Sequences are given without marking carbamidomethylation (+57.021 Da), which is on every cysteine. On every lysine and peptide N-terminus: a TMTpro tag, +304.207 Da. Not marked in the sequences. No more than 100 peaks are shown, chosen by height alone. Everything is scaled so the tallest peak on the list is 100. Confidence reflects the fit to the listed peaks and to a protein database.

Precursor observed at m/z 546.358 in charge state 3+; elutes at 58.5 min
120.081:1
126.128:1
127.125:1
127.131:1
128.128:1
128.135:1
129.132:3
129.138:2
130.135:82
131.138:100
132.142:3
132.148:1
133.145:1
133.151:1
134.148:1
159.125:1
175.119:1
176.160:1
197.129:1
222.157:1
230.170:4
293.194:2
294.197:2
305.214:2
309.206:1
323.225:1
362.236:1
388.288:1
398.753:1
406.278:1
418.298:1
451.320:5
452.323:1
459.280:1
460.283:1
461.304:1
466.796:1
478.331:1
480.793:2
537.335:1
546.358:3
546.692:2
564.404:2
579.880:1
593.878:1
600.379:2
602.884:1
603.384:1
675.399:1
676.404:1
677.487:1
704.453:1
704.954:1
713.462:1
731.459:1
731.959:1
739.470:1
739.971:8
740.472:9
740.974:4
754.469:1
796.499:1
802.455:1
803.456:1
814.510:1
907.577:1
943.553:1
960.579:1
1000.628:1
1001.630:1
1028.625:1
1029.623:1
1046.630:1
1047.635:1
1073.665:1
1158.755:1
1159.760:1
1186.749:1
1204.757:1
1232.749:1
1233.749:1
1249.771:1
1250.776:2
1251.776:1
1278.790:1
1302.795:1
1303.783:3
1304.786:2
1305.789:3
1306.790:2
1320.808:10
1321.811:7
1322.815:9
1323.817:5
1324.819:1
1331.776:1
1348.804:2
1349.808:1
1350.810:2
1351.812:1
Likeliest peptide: GVRLTELLK [very high, 99%]
Monoisotopic mass: 1636.0533 Da
Explained intensity: 68%
Cleavages seen: 7 of 8
Stretches of unproven order: T5-E6
Explained peaks: 126.128 [reporter ion]; 127.125 [reporter ion]; 127.131 [reporter ion]; 128.128 [reporter ion]; 128.135 [reporter ion]; 129.132 [reporter ion]; 129.138 [reporter ion]; 130.135 [reporter ion]; 131.138 [reporter ion]; 132.142 [reporter ion]; 132.148 [reporter ion]; 133.145 [reporter ion]; 133.151 [reporter ion]; 134.148 [reporter ion]; 305.214 [cleaved tag]; 309.206 [b3^2]; 362.236 [b1]; 451.320 [y1]; 452.323 [y1 13C]; 461.304 [b2]; 480.793 [b6^2]; 537.335 [b7^2]; 546.358 [precursor^3]; 546.692 [precursor^3 13C]; 564.404 [y2]; 579.880 [y7-H2O^2]; 593.878 [b8^2]; 600.379 [b3-NH3]; 677.487 [y3]; 713.462 [b4-NH3]; 814.510 [b5-NH3]; 907.577 [y5]; 943.553 [b6-NH3]; 960.579 [b6]; 1073.665 [b7]; 1158.755 [y7-H2O]; 1159.760 [y7-H2O 13C]; 1186.749 [b8]

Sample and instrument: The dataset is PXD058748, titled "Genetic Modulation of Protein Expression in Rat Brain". This sample is of Rattus norvegicus origin. Experimental condition: material: whole brain. Digestion was done with trypsin. The fragmentation method was HCD, and the measurements were made on Orbitrap Fusion.